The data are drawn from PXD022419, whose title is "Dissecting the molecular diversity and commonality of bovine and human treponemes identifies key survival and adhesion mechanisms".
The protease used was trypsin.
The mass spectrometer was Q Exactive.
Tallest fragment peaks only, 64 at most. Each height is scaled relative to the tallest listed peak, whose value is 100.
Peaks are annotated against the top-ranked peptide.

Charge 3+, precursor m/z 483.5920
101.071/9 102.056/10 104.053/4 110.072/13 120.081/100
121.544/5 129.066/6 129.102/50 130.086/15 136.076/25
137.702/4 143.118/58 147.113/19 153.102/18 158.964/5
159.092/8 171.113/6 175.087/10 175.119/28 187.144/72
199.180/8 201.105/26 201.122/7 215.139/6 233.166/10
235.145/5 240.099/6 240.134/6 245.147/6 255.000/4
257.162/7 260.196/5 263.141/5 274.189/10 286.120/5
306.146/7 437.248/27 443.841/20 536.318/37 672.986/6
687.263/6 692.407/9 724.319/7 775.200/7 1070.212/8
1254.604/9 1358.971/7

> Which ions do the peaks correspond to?
187.144 = a2, 536.318 = y4, 175.119 = y1, 437.248 = y3, 136.076 = imm. Y, 102.056 = imm. E, 274.189 = y2, 101.071 = imm. Q, 692.407 = y6, 257.162 = y2-NH3, 215.139 = b2, 286.120 = int(PMG), 104.053 = imm. M

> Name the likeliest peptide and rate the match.
TLPMGEQGVVYVR, very high

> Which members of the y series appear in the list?
y1, y2, y3, y4 and y6.

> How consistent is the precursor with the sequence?
The theoretical m/z is 483.5904, which gives an error of +3.3 ppm.